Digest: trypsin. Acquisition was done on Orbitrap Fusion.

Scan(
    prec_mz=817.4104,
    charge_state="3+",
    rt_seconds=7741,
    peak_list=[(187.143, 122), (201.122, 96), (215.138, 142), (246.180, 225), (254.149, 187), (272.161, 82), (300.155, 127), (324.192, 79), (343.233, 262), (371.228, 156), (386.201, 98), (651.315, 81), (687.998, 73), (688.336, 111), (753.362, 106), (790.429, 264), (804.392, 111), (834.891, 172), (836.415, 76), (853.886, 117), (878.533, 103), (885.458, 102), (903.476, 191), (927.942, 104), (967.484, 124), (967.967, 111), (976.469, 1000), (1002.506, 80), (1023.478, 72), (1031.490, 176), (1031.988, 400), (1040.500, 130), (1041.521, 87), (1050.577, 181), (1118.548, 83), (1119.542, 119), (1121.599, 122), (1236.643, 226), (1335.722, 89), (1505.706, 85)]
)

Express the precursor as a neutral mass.
A neutral mass of 2449.209 Da follows from (m/z − 1.00728) × 3.

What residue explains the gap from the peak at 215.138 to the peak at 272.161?
Delta = 57.023; match: glycine (G) (residue mass 57.021).

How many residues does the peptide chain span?
The peptide has 21 residues.

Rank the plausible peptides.
LTGVQPSVYGFFNHVEQWDVK
Posterior probability: 0.99

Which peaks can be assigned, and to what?
ion	m/z
y16²⁺	976.47
y17-NH3²⁺	1031.99
a4	343.23
y2	246.18
b3-H2O	254.15
y17-H2O²⁺	1031.49
y13²⁺	834.89
b4	371.23
b2	215.14
y8	1040.50
a2	187.14
y6	804.39
y16-NH3²⁺	967.97
y12²⁺	753.36
y15²⁺	927.94
int. TGVQ	386.20
y12	1505.71
y19²⁺	1118.55
b3	272.16
y10²⁺	651.32
y8-NH3	1023.48

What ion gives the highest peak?
m/z 976.469 corresponds to y16²⁺, i.e. the last 16 residues (PSVYGFFNHVEQWDVK), charge 2+.

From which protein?
ABC transporter, substrate-binding protein, family 5 (CLOSTASPAR_06236, C0DAD3, [Clostridium] asparagiforme), residues 448 to 468.

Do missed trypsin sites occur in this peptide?
No site was missed.

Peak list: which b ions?
b2, b3 and b4.